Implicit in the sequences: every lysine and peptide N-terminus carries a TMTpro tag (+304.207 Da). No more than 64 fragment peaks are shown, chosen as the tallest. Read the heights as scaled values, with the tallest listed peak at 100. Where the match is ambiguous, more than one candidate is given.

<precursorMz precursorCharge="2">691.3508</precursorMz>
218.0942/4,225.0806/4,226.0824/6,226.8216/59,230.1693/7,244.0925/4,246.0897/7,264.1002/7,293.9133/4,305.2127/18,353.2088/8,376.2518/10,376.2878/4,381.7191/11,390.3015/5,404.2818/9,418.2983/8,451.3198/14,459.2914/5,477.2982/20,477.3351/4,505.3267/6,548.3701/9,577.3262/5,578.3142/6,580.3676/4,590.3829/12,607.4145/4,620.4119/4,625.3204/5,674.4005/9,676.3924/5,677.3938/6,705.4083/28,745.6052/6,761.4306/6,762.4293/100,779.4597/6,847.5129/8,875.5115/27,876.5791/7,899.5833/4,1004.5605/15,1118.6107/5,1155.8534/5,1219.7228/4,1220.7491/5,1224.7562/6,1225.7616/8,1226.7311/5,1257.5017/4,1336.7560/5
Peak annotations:
- y2 +MN, 264.1002
- b1 +A, 376.2518
- b2 +T, 477.2982
- b3 +I, 590.3829
- b4 +D, 705.4083
- b5 +G, 762.4293
- b6 +L, 875.5115
- b7 +E, 1004.5605
- b8 +N, 1118.6107
- y2-H2O, 246.0897
- b2-H2O, 459.2914
- EN-H2O internal, 226.0824
- EN internal, 244.0925
- whole tag, 305.2127
Candidate: ATIDGLENMN 99%
Molecular formula: C51[13C]7H97N13[15N]2O21S
Monoisotopic mass: 1380.6880 Da
Peptide ends: one end was not made by the enzyme
Order taken from the database: M9-N10

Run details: Peptides were generated by digestion with trypsin. The instrument used was Orbitrap Fusion Lumos.